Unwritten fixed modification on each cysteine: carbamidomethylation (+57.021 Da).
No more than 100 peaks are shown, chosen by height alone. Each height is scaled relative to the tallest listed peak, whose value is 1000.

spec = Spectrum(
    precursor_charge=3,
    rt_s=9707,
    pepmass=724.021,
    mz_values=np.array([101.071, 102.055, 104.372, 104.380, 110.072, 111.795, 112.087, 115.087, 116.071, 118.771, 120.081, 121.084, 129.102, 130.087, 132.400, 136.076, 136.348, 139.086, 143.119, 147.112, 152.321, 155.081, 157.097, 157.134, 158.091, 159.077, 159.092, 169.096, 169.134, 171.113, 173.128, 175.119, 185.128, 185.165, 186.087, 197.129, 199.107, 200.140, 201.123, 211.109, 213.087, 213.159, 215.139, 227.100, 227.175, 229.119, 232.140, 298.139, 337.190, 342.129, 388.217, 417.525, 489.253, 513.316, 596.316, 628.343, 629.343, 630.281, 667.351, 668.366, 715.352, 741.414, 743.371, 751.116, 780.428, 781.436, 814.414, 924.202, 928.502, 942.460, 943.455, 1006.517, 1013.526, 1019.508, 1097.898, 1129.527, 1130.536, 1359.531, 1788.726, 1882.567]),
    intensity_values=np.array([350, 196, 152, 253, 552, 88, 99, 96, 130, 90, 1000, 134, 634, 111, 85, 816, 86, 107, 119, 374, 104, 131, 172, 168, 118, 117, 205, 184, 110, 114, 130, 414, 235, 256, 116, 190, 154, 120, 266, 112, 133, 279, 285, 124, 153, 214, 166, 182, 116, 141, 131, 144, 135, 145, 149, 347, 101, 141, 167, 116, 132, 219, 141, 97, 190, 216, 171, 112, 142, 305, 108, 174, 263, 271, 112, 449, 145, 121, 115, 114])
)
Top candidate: TGDRAELAQVPEDADIWQR, probability 90%
Modified residues: none
Calculated mass: 2169.0451 Da
Bond coverage: 8 of 18
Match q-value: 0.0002
Source protein: Helicase C-terminal domain protein (L490_3420, A0ABR4RFK3)
Protein positions: 148-166
Residues whose order the peaks leave open: T1-G2, D3-E6, P11-I16, W17-Q18
Marked peaks:
- 1129.527: y9
- 175.119: y1
- 101.071: Q immonium
- 942.460: b9
- 159.092: W immonium
- 102.055: E immonium
- 814.414: b8
- 1130.536: y9 M+1
- 630.281: b6
- 743.371: b7
- 489.253: y3
- 158.091: y1-NH3
- 159.077: b2
- 943.455: b9 M+1
- 112.087: R-NH3 immonium

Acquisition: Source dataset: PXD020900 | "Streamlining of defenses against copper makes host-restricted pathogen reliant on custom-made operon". The sample comes from Bordetella bronchiseptica. Protease: trypsin. Tandem mass spectra were obtained on Q Exactive.